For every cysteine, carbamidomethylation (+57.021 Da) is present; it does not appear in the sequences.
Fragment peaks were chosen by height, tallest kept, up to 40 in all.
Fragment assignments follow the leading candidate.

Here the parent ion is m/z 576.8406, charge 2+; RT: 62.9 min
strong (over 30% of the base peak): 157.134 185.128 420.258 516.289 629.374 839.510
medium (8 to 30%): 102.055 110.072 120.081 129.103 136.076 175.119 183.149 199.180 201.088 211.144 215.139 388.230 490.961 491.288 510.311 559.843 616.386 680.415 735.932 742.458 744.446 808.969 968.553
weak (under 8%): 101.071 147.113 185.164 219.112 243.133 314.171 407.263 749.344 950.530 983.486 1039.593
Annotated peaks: 101.071 -> imm. Q, 102.055 -> imm. E, 157.134 -> a2, 175.119 -> y1, 183.149 -> internal PL-CO, 185.128 -> b2, 201.088 -> internal AE, 211.144 -> internal PL, 314.171 -> b3, 388.230 -> y3, 420.258 -> y7++, 516.289 -> y4, 629.374 -> y5, 742.458 -> y6, 839.510 -> y7, 968.553 -> y8, 1039.593 -> y9
Candidates, best first:
- LAEPLIQNVR - secure
PTMs: none
Error: +0.3 ppm
Bond coverage: 8 of 9
Source protein: Carbamoyl-phosphate synthase [ammonia], mitochondrial (CPS1, P31327)
Protein's organism: Homo sapiens

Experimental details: Organism(s): Homo sapiens. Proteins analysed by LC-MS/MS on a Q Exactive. Sample details: method: Q Exactive, LC-MS/MS. Fragmentation = HCD.